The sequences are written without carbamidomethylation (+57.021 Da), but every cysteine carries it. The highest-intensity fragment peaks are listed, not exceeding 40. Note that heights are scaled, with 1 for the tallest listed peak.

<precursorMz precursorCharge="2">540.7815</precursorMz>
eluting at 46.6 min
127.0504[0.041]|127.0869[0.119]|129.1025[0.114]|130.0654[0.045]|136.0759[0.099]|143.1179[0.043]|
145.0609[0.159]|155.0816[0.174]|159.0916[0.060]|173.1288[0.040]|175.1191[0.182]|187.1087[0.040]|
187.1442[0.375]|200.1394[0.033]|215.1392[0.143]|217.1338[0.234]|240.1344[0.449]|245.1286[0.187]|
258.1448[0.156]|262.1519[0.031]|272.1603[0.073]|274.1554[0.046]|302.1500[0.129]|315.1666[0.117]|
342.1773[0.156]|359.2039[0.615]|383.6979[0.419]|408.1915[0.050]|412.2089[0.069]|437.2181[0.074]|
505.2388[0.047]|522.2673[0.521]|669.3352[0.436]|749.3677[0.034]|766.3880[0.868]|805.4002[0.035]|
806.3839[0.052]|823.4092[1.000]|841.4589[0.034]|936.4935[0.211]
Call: [Carbamyl]-TLGPFYPSR
Assignment confidence: 90%
Mods: carbamylation on the N-terminus | Share of listed intensity explained: 85% | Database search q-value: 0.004 | Protein match: Alpha-crystallin A chain (CRYAA, P02489) | Location: 13-21 | Species: Homo sapiens | Observed mass: 1079.548 Da | Order taken from the database: none
Annotation: 175.12 y1 +R | 262.15 y2 +S | 359.20 y3 +P | 522.27 y4 +Y | 669.34 y5 +F | 766.39 y6 +P | 383.70 y6++ | 823.41 y7 +G | 412.21 y7++ | 936.49 y8 +L | 145.06 b1 +[Carbamyl]-T | 258.14 b2 +L | 315.17 b3 +G | 342.18 y3-NH3 | 505.24 y4-NH3 | 749.37 y6-NH3 | 805.40 y7-H2O | 806.38 y7-NH3 | 240.13 b2-H2O | 127.09 internal GP-CO | 155.08 internal GP | 217.13 internal PF-CO | 245.13 internal PF | 302.15 internal GPF | 408.19 internal PFY | 136.08 imm. Y

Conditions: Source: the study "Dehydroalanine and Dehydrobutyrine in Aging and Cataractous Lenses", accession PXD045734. The sample under study is from Homo sapiens. Experimental condition: material: lens fiber cells; extract: urea-insoluble fraction; lens region: outer nucleus. Protease: trypsin. Recorded with HCD fragmentation (instrument: Q Exactive).